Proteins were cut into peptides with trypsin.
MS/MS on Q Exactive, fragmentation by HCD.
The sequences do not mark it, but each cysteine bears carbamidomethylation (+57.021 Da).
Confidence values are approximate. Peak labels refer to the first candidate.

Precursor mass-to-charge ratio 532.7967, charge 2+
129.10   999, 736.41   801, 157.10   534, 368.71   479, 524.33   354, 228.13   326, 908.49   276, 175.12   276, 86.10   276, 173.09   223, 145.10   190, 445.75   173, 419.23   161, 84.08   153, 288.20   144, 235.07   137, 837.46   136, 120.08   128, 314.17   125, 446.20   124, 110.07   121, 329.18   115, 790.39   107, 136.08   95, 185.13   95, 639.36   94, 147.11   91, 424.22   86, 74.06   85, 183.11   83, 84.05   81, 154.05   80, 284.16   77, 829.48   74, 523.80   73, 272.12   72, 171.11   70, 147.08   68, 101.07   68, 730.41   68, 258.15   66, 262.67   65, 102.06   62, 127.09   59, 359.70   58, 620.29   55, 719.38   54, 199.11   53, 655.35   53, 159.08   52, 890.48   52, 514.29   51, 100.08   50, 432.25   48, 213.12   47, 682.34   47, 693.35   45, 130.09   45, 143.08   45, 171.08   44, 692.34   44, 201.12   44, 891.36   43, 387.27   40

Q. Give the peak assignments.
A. a2 129.10 | y6 736.41 | b2 157.10 | y6 2+ 368.71 | y4 524.33 | b3 228.13 | y8 908.49 | y1 175.12 | imm. L/I 86.10 | internal-AT 173.09 | internal-AT-CO 145.10 | y7 2+ 419.23 | y2 288.20 | y7 837.46 | imm. H 110.07 | b4 329.18 | y5 639.36 | imm. T 74.06 | precursor-H2O 2+ 523.80 | internal-VA 171.11 | y6-H2O 2+ 359.70 | internal-TP 199.11 | b9 890.48 | y3 387.27

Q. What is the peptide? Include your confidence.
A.
1. GVATPDHVIR, probability 99%

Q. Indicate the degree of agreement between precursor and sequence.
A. Calculation gives m/z 532.7960, hence an error of +1.3 ppm.

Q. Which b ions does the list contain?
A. b2, b3, b4 and b9.

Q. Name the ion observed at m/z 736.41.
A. Assignment for m/z 736.41: y6, i.e. the last 6 residues (PDHVIR), charge 1+.

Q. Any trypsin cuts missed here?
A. None were missed.